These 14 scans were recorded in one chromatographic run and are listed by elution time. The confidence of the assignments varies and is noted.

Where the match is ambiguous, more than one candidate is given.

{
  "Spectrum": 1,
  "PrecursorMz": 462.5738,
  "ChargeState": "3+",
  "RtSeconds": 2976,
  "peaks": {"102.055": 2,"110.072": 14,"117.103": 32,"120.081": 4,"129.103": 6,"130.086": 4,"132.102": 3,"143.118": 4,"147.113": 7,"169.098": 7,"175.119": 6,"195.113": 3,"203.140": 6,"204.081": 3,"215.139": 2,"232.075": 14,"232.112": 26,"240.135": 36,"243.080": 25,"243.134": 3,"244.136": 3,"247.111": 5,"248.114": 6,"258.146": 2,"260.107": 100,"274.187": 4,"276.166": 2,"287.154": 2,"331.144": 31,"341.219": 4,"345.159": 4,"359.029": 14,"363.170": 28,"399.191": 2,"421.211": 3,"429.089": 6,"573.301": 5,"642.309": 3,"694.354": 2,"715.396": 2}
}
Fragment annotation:
175.119	y1
274.187	y2
195.113	y3^2
573.301	y5
287.154	y5^2
642.309	b6
102.055	imm E
Best match: KDTEPAVAPSDVR as its M+1 isotope
Assignment confidence: 0.60

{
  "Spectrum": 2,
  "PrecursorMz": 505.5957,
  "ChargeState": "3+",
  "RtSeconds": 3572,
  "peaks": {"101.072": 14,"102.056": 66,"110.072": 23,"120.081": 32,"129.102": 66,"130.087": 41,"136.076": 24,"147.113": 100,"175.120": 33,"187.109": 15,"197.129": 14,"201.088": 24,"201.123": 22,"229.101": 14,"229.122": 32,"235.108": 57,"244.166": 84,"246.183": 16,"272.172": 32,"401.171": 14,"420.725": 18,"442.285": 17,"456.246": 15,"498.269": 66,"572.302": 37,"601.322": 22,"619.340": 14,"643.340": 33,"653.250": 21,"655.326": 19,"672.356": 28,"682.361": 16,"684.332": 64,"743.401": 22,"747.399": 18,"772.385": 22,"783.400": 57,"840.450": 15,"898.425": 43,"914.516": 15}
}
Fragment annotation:
147.113	y1
244.166	y2
601.322	y5
672.356	y6
743.401	y7
572.302	b6
643.340	b7
772.385	b8
129.102	y1-18
130.087	y1-17
655.326	y6-17
102.056	imm E
Best match: K[Carboxymethyl]VAASGAEAAEEVPK
Assignment confidence: 0.70

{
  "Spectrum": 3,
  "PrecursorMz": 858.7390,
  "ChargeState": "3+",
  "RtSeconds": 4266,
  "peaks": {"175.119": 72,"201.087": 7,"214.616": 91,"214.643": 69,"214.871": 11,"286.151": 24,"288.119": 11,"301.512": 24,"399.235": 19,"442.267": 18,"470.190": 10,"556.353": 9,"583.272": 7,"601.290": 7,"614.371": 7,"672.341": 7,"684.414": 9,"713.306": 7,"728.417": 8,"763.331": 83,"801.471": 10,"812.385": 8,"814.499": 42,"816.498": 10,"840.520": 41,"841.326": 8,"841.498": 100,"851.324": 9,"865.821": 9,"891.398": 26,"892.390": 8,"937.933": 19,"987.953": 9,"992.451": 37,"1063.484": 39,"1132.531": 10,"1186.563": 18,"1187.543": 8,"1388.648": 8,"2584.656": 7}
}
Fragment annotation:
175.119	y1
763.331	y8
891.398	y9
992.451	y10
1063.484	y11
1388.648	y14
937.933	y18^2
1187.543	y23^2
201.087	b2
288.119	b3
601.290	b6
1186.563	b11
470.190	b5-18
583.272	b6-18
Best match: EASEALVADK[Carbamidomethyl]DPEVATQGGENSSGR
Assignment confidence: 0.35

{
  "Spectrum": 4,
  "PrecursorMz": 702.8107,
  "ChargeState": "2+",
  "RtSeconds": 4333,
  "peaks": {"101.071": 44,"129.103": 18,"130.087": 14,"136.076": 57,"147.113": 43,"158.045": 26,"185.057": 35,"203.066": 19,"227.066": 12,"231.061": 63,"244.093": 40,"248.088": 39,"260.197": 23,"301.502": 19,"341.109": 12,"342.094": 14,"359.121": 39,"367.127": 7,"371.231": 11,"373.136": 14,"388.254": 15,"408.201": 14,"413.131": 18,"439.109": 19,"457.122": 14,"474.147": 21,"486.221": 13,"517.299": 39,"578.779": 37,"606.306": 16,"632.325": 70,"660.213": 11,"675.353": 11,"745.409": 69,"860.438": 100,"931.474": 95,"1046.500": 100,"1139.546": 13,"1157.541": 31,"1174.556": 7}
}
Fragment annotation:
147.113	y1
260.197	y2
388.254	y3
517.299	y4
632.325	y5
745.409	y6
860.438	y7
931.474	y8
1046.500	y9
1174.556	y10
231.061	b2
359.121	b3
474.147	b4
660.213	b6
129.103	y1-18
130.087	y1-17
371.231	y3-17
1157.541	y10-17
578.779	y10-18^2
341.109	b3-18
342.094	b3-17
457.122	b4-17
203.066	a2
244.093	internal DQ
373.136	internal DEQ
486.221	internal LDEQ
101.071	imm Q
Best match: N[Deamidated]DQDADLDEQLK
Assignment confidence: 0.90
Backbone bonds with an ion: 10 of 11

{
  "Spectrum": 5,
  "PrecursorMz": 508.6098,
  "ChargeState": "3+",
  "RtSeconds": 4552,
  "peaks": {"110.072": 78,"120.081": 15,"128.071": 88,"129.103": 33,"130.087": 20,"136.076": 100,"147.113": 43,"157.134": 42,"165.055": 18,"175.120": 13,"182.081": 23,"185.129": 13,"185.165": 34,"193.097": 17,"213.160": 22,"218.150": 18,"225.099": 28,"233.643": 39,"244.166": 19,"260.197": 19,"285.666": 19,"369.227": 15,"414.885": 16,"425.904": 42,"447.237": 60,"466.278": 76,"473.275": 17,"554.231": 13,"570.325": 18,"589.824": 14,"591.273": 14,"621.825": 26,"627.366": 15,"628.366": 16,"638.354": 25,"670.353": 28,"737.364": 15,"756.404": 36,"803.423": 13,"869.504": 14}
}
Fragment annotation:
175.120	y1
369.227	y3
466.278	y4
233.643	y4^2
621.825	y11^2
414.885	y11^3
670.353	y12^2
447.237	y12^3
185.129	b2
589.824	y11-64^2
638.354	y12-64^2
157.134	a2
110.072	imm H
Best match: ALPPQLGPM[Oxidation]HPPPR
Assignment confidence: 0.70

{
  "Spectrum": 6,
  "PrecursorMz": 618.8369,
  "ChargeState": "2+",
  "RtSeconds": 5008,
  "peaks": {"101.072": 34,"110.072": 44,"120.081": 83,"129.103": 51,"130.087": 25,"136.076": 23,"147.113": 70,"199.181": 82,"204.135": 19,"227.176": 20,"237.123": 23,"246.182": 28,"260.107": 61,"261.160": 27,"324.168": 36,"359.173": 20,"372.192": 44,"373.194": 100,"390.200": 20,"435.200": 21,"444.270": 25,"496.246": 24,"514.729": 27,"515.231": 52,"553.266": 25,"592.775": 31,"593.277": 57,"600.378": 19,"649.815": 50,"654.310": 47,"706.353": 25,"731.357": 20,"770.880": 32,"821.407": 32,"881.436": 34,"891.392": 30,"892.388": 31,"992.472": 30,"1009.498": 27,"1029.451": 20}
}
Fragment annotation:
147.113	y1
390.200	y3
553.266	y4
654.310	y5
881.436	y7
1009.498	y8
227.176	b2
129.103	y1-18
130.087	y1-17
372.192	y3-18
992.472	y8-17
496.246	y8-18^2
199.181	a2
101.072	imm Q
136.076	imm Y
Best match: LLQNLTYNEK as its M+1 isotope
Assignment confidence: 0.99
Backbone bonds with an ion: 6 of 9

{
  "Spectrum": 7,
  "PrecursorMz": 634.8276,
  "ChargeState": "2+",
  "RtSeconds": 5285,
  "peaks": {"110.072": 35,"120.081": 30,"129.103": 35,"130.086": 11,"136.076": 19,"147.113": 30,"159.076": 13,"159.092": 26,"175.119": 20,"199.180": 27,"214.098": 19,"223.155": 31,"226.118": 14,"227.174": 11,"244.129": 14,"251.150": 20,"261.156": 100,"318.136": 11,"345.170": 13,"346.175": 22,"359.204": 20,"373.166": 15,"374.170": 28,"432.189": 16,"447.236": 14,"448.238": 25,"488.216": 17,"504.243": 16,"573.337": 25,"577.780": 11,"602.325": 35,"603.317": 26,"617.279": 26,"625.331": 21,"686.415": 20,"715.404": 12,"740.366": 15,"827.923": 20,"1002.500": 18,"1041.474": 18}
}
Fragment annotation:
147.113	y1
504.243	y5
603.317	y6
740.366	y7
1041.474	y9
577.780	y10^2
227.174	b2
129.103	y1-18
130.086	y1-17
244.129	y2-18
199.180	a2
625.331	prec-18^2
110.072	imm H
159.092	imm W
Best match: ILDWHVANGDK as its M+1 isotope
Assignment confidence: 0.99
Backbone bonds with an ion: 6 of 10

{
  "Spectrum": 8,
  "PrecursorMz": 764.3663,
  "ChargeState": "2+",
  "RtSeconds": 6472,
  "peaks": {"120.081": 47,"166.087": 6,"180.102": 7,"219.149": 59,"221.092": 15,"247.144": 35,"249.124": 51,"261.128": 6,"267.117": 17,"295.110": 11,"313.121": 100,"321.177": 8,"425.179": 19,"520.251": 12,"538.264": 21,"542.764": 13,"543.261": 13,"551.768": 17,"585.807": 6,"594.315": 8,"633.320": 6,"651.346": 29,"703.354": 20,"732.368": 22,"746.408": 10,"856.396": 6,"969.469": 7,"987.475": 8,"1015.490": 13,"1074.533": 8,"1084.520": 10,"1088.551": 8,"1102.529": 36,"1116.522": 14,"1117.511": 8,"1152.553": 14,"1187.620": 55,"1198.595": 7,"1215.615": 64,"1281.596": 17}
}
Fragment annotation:
166.087	y1
313.121	y2
1152.553	y10
1281.596	y11
247.144	b2
703.354	b6
1015.490	b9
1102.529	b10
551.768	b10^2
1215.615	b11
249.124	y2-64
295.110	y2-18
1088.551	y10-64
1084.520	b10-18
542.764	b10-18^2
543.261	b10-17^2
1198.595	b11-17
219.149	a2
1074.533	a10
1187.620	a11
732.368	prec-64^2
261.128	internal IM[Oxidation]
120.081	imm F
Best match: VFEGNRPTNSIM[Oxidation]F
Assignment confidence: 0.99
Backbone bonds with an ion: 7 of 12

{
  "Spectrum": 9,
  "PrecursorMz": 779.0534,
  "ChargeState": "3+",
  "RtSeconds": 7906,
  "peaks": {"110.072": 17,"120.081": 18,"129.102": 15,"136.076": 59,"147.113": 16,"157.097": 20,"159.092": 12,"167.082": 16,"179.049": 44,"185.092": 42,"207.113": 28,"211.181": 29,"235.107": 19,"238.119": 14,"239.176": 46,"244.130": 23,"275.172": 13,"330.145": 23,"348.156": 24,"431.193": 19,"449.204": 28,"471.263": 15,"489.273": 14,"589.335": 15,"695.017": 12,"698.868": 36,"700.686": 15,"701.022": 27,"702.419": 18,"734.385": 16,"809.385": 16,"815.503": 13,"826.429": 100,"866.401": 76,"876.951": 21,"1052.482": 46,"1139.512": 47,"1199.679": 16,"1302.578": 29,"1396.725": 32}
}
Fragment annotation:
147.113	y1
275.172	y2
589.335	y5
702.419	y6
815.503	y7
1396.725	y12
698.868	y12^2
734.385	y13^2
826.429	y15^2
876.951	y16^2
700.686	y19^3
235.107	b2
129.102	y1-18
207.113	a2
330.145	internal PSY-18
348.156	internal PSY
449.204	internal PSYT
110.072	imm H
136.076	imm Y
701.022	y19^3 M+1
Best match: YAPSYTPSAPMDTHLLSNIQK as its M+1 isotope
Assignment confidence: 0.99
Backbone bonds with an ion: 10 of 20

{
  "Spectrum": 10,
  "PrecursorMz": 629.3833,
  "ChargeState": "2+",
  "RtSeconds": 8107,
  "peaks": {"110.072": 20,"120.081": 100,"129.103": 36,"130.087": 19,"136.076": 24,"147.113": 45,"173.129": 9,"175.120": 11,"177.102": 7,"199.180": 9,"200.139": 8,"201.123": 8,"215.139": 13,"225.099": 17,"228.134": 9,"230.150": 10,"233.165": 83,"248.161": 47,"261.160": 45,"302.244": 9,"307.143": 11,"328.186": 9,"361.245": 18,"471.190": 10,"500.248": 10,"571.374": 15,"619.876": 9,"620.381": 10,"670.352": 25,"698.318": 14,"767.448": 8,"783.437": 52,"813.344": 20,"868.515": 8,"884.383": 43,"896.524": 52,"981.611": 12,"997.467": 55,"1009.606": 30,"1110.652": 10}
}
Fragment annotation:
147.113	y1
248.161	y2
361.245	y3
571.374	y10^2
500.248	b4
670.352	b6
783.437	b7
896.524	b8
1009.606	b9
1110.652	b10
129.103	y1-18
130.087	y1-17
230.150	y2-18
981.611	a9
619.876	prec-18^2
620.381	prec-18^2 M+1
Best match: DRLDGIILLTK as its M+1 isotope
Assignment confidence: 0.99
Backbone bonds with an ion: 7 of 10

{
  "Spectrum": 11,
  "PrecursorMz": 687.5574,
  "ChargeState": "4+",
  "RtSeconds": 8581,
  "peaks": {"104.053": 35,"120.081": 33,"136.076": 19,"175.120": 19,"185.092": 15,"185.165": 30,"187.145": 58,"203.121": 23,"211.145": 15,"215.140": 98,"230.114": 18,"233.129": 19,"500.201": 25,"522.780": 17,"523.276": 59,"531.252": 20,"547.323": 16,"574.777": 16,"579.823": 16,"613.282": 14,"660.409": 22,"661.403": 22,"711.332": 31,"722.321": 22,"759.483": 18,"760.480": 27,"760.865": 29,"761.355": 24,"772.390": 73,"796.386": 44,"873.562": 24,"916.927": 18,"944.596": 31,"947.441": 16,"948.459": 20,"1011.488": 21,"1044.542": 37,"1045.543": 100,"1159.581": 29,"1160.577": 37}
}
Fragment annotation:
175.120	y1
1011.488	y8
574.777	y9^2
711.332	y11^2
760.865	y12^2
796.386	y13^2
947.441	y16^2
722.321	b6
230.114	a2
104.053	imm M
120.081	imm F
136.076	imm Y
Best match: QEPYFGMGNMAVSWHHDENLVER as its M+1 isotope
Assignment confidence: 0.80

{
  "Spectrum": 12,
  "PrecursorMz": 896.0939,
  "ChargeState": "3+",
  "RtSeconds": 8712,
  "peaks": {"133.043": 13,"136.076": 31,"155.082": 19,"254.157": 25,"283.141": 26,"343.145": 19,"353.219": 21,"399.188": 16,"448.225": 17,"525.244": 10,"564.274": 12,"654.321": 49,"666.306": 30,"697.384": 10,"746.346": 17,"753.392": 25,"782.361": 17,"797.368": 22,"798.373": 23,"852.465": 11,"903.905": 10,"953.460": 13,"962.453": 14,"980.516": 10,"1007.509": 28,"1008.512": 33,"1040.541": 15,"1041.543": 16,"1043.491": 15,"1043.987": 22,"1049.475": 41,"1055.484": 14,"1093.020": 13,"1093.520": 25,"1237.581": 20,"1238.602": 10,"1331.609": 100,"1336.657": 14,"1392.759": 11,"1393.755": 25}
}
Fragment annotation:
564.274	y4
1049.475	y8
525.244	y8^2
1331.609	y11
666.306	y11^2
782.361	b8
448.225	b9^2
1055.484	b10
1237.581	b12-18
1336.657	b13-18
746.346	b15-17^2
283.141	internal PGQ
133.043	imm C(cam)
136.076	imm Y
Best match: AAVHSMANLC[Carbamidomethyl]LSVPGQPC[Carbamidomethyl]LDEPYR as its M+1 isotope
Assignment confidence: 0.90
Backbone bonds with an ion: 6 of 23

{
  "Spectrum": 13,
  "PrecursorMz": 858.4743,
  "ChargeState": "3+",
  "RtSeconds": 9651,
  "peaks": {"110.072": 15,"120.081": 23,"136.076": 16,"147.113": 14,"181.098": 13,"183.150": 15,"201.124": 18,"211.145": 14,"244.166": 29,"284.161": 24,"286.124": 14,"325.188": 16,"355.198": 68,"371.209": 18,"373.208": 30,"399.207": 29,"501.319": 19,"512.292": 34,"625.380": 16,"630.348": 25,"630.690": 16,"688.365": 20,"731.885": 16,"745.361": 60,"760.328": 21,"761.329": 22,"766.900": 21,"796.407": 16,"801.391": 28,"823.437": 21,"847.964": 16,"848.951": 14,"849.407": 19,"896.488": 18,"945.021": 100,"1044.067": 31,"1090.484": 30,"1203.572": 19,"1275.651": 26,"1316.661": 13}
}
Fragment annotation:
147.113	y1
244.166	y2
847.964	y16^2
896.488	y17^2
945.021	y18^2
1044.067	y20^2
201.124	b2
373.208	b4
284.161	b3-18
355.198	b4-18
110.072	imm H
Best match: SLTALPTPPPPVHLDHGVDSALLPK as its M+1 isotope
Assignment confidence: 0.90
Backbone bonds with an ion: 8 of 24

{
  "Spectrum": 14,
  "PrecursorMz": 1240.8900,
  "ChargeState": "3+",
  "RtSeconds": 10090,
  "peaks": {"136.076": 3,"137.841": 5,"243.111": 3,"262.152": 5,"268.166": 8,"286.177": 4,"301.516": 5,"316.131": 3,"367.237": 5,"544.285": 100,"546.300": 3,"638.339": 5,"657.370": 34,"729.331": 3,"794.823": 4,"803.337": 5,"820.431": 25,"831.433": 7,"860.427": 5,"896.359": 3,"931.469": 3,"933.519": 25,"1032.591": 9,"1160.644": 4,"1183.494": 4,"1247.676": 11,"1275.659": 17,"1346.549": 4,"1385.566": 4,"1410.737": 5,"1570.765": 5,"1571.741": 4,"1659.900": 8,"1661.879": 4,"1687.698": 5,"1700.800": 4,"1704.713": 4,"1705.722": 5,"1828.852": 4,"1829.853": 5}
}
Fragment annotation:
262.152	y2
544.285	y5
657.370	y6
820.431	y7
933.519	y8
1032.591	y9
1160.644	y10
1247.676	y11
1410.737	y12
1570.765	y13
1828.852	y15
803.337	b15^2
1704.713	b16
896.359	b9-17
1346.549	b13-17
794.823	b15-17^2
1687.698	b16-17
243.111	internal NQ
268.166	internal LPG
316.131	internal WE
136.076	imm Y
1705.722	b16 M+1
1829.853	y15 M+1
Best match: QGM[Oxidation]GHGELSSEAYNQVWEEC[Carbamidomethyl]YSQVLYLPGQSR as its M+2 isotope
Assignment confidence: 0.90
Backbone bonds with an ion: 13 of 31

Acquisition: Sample details: organism: Gallus gallus; fraction: high-pH fraction 7. Digestion: trypsin. MS2 spectra: HCD, acquired on Q Exactive.